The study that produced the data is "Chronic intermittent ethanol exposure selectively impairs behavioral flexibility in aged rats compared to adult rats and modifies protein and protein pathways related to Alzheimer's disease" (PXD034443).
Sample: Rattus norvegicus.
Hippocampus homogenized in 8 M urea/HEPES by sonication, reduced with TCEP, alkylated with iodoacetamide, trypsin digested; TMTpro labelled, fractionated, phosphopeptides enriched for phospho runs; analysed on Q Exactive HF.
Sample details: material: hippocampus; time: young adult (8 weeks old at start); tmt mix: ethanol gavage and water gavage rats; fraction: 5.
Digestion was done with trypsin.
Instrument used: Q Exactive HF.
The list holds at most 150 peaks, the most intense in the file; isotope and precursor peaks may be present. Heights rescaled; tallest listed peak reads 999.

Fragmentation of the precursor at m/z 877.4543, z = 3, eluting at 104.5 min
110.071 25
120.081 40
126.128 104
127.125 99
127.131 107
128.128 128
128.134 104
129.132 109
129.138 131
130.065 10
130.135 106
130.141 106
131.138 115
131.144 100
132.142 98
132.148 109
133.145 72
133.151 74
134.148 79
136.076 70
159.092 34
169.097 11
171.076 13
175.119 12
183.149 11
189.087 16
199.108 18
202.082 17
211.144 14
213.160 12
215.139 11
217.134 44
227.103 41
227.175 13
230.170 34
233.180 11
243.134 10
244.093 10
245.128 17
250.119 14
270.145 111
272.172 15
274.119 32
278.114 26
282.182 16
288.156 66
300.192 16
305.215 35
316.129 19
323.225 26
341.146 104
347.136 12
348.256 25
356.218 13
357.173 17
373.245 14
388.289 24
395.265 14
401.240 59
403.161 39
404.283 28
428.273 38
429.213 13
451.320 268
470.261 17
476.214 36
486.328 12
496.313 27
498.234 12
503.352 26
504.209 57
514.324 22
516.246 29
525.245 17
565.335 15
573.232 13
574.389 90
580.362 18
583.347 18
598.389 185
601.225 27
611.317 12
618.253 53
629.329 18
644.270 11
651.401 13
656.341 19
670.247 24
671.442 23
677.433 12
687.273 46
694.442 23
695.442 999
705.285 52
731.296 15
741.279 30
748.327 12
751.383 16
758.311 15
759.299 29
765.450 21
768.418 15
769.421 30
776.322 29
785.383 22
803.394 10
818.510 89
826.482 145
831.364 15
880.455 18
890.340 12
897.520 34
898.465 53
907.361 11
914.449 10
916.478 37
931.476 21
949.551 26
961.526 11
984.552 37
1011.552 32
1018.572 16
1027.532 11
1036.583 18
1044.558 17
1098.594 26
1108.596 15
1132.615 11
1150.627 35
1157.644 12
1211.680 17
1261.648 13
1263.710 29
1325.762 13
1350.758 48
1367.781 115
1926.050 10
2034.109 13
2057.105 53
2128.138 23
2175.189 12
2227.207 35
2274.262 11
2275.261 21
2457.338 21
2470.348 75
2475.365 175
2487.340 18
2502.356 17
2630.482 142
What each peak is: {"451.320": "y1", "598.389": "y2", "695.442": "y3", "826.482": "y4", "897.520": "y5", "984.552": "y6", "1098.594": "y7", "1261.648": "y8", "189.087": "b2", "288.156": "b3", "401.240": "b4", "514.324": "b5", "916.478": "b8", "677.433": "y3-H2O", "171.076": "b2-H2O", "270.145": "b3-H2O", "496.313": "b5-H2O", "583.347": "b6-H2O", "769.421": "b7-H2O", "898.465": "b8-H2O", "1011.552": "b9-H2O", "1108.596": "b10-H2O", "373.245": "a4", "486.328": "a5", "183.149": "int IP-CO", "199.108": "int PE-CO", "202.082": "int NS", "211.144": "int IP", "213.160": "int VL", "215.139": "int EI-CO", "217.134": "int PF-CO", "227.103": "int PE", "227.175": "int LL", "243.134": "int EI", "244.093": "int EN", "245.128": "int PF", "250.119": "int NY-CO", "274.119": "int SW", "278.114": "int NY", "282.182": "int SVL-H2O", "300.192": "int SVL", "316.129": "int WE", "341.146": "int PEN", "403.161": "int SWE", "429.213": "int WEI", "504.209": "int PENY", "516.246": "int LSWE", "618.253": "int PENYN", "705.285": "int PENYNS", "120.081": "immonium F", "136.076": "immonium Y", "159.092": "immonium W", "305.215": "tag ion", "126.128": "reporter", "127.125": "reporter", "127.131": "reporter", "128.128": "reporter", "128.134": "reporter", "129.132": "reporter", "129.138": "reporter", "130.135": "reporter", "130.141": "reporter", "131.138": "reporter", "131.144": "reporter", "132.142": "reporter", "132.148": "reporter", "133.145": "reporter", "133.151": "reporter", "134.148": "reporter"}
ID: TSVLLSWEIPENYNSAMPFK[TMTpro], 99%
Modified residues: a TMTpro tag on K20 | Elemental formula: C115[13C]7H185N25[15N]2O35S | Calculated monoisotopic mass: 2629.3423 Da | Error: -0.5 ppm | Share of listed intensity explained: 69% | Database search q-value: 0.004 | Protein: protein-tyrosine-phosphatase (Ptprd, A0ABK0LD14) | Taxon: Rattus norvegicus | Observed mass: 2629.341 Da